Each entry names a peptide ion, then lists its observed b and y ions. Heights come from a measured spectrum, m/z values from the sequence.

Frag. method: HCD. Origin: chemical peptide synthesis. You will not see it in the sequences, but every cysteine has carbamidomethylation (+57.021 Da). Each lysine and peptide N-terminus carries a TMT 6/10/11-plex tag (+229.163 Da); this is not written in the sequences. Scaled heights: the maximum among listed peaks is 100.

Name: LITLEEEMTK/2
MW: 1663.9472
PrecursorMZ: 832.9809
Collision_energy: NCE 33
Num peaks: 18
343.2543 100 b1
376.2757 34 y1
456.3383 62 b2
477.3234 27 y2
557.3860 34 b3
608.3639 23 y3
670.4701 17 b4
737.4065 16 y4
799.5127 22 b5
866.4491 19 y5
928.5552 11 b6
995.4917 18 y6
1057.5979 14 b7
1108.5757 12 y7
1188.6383 5 b8
1209.6234 24 y8
1289.6860 4 b9
1322.7075 16 y9

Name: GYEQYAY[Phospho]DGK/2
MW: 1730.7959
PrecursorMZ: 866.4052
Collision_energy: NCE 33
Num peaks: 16
287.1917 10 b1
376.2757 19 y1
433.2972 100 y2
450.2550 16 b2
548.3242 12 y3
579.2976 33 b3
707.3562 29 b4
791.3538 9 y4
862.3909 17 y5
870.4195 15 b5
941.4566 12 b6
1025.4542 16 y6
1184.4863 7 b7
1299.5132 43 b8
1356.5347 5 b9
1445.6188 5 y9

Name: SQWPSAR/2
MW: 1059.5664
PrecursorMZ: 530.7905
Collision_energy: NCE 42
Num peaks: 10
175.1190 82 y1
246.1561 8 y2
317.2022 28 b1
333.1881 4 y3
430.2408 39 y4
445.2608 100 b2
616.3202 17 y5
631.3401 66 b3
744.3787 10 y6
815.4249 14 b5

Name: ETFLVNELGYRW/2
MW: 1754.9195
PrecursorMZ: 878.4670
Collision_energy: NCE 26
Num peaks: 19
205.0972 11 y1
359.2128 62 b1
460.2605 26 b2
524.2616 6 y3
581.2831 16 y4
607.3289 30 b3
694.3671 68 y5
720.4130 44 b4
776.4221 100 b11²⁺
819.4814 43 b5
933.5243 11 b6
937.4526 32 y7
1036.5210 24 y8
1062.5669 41 b7
1149.6051 12 y9
1175.6510 15 b8
1232.6724 8 b9
1296.6736 11 y10
1397.7212 18 y11

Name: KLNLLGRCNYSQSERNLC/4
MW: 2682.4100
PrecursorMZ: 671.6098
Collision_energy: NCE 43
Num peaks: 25
179.0485 100 y1
292.1326 13 y2
294.2177 34 b1²⁺
350.7597 12 b2²⁺
407.7812 77 b3²⁺
418.6201 6 b7³⁺
464.3232 50 b4²⁺
509.9780 10 b9³⁺
520.8652 32 b5²⁺
549.3760 18 b6²⁺
562.2766 20 y4
587.4281 21 b1
593.3431 14 b11³⁺
636.0293 17 b12³⁺
665.0400 11 b13³⁺
691.3192 10 y5
708.0541 11 b14³⁺
764.4633 9 b9²⁺
778.3512 20 y6
906.4098 16 y7
927.6392 7 b4
993.4418 32 y8
1156.5051 8 y9
1270.5481 7 y10
1430.5787 7 y11

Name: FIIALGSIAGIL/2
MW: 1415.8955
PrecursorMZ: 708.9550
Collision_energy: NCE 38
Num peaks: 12
132.1019 9 y1
245.1860 19 y2
377.2386 12 b1
490.3227 26 b2
603.4067 39 b3
674.4438 100 b4
787.5280 33 b5
844.5494 34 b6
931.5814 75 b7
1044.6655 5 b8
1115.7026 8 b9
1172.7241 19 b10

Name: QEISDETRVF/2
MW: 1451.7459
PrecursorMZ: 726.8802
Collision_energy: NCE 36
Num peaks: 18
166.0863 9 y1
265.1547 6 y2
358.2288 29 b1
421.2558 4 y3
487.2714 53 b2
522.3035 64 y4
594.8065 53 b8²⁺
600.3555 29 b3
644.3408 8 b9²⁺
651.3461 65 y5
687.3875 22 b4
766.3730 6 y6
802.4144 100 b5
853.4050 22 y7
931.4570 69 b6
966.4891 27 y8
1032.5046 15 b7
1095.5317 25 y9

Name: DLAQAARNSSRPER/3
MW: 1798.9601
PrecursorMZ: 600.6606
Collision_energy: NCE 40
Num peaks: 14
175.1190 100 y1
345.1971 34 b1
401.2143 18 y3
458.2812 22 b2
478.2798 15 b7²⁺
529.3184 30 b3
535.3012 5 b8²⁺
622.3333 9 b10²⁺
657.3769 28 b4
671.8503 4 y12²⁺
700.3838 10 b11²⁺
728.4140 21 b5
799.4511 22 b6
813.4315 45 b13²⁺

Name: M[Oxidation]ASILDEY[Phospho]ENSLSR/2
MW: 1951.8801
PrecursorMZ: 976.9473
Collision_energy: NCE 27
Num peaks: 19
175.1190 67 y1
262.1510 63 y2
375.2350 27 y3
377.2056 92 b1
448.2427 38 b2
462.2671 27 y4
535.2748 24 b3
576.3100 43 y5
648.3588 45 b4
761.4429 53 b5
876.4698 88 b6
948.3823 37 y7
1005.5124 33 b7
1077.4248 100 y8
1192.4518 54 y9
1305.5359 42 y10
1418.6199 23 y11
1505.6520 20 y12
1576.6891 39 y13

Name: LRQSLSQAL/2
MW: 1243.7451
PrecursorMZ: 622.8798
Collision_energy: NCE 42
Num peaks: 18
132.1019 64 y1
203.1390 30 y2
331.1976 2 y3
343.2543 15 b1
357.7266 37 b4²⁺
414.2687 20 b5²⁺
457.7847 57 b6²⁺
499.3554 11 b2
521.8140 100 b7²⁺
531.3137 7 y5
557.3325 17 b8²⁺
627.4139 4 b3
714.4460 11 b4
827.5300 10 b5
902.5054 4 y8
914.5621 23 b6
1042.6206 10 b7
1113.6577 1 b8